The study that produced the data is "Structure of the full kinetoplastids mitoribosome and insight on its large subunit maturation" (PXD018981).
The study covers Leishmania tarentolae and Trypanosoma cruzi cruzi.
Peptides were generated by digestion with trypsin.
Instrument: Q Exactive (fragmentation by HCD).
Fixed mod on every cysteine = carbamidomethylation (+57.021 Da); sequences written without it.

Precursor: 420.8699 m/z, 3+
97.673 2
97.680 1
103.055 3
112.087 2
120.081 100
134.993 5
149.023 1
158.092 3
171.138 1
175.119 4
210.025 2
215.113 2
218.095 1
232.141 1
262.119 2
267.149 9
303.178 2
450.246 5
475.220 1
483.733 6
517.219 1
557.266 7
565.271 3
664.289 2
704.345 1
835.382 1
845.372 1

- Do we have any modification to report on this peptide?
  The answer is no.

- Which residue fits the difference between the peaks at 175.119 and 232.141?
  Delta = 57.022; match: glycine (G) (residue mass 57.021).

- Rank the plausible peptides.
  FFNMRDFAGR
Match probability: 99%

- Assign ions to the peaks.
  112.087 imm R-NH3; 120.081 imm F; 158.092 y1-NH3+; 175.119 y1+; 215.113 y2-NH3+; 232.141 y2+; 262.119 internal FN; 267.149 a2+; 303.178 y3+; 450.246 y4+; 475.220 y8-NH3++; 483.733 y8++; 517.219 internal NMRD; 557.266 y9++; 565.271 y5+; 704.345 y6-NH3+; 835.382 y7-NH3+

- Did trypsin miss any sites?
  Uncut after R5; total 1.